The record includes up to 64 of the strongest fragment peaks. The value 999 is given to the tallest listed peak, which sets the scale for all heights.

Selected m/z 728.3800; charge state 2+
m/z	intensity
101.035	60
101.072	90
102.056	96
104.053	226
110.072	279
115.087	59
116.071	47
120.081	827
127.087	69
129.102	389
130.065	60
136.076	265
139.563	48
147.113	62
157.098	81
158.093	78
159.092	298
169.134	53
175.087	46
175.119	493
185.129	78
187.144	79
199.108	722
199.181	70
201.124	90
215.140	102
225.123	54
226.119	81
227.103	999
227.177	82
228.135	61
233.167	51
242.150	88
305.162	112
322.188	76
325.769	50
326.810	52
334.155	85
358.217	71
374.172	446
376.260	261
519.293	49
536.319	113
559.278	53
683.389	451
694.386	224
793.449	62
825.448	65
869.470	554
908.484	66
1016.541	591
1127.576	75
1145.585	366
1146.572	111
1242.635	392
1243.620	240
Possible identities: {"(carb)-GIPEFWFTIFR": "90%"}
Molecular formula: C73H98N16O16
Precursor mass error: +7.4 ppm
Explained intensity: 66%
From protein: Nucleosome assembly protein 1-like 4 (NAP1L4, Q99733)
Peaks accounted for:
* 175.119 = y1
* 322.188 = y2
* 536.319 = y4
* 683.389 = y5
* 869.470 = y6
* 1016.541 = y7
* 1145.585 = y8
* 1242.635 = y9
* 101.035 = b1
* 158.093 = y1-NH3
* 305.162 = y2-NH3
* 519.293 = y4-NH3
* 1127.576 = y8-H2O
* 187.144 = internal TI-CO
* 199.108 = internal PE-CO
* 215.140 = internal TI
* 227.103 = internal PE
* 334.155 = internal FW
* 374.172 = internal PEF
* 102.056 = imm(E)
* 120.081 = imm(F)
* 159.092 = imm(W)

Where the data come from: Organism of origin: Homo sapiens. The sample: method: shotgun proteomics, Q Exactive. Proteolysis was carried out with trypsin. Peptides were fragmented with HCD.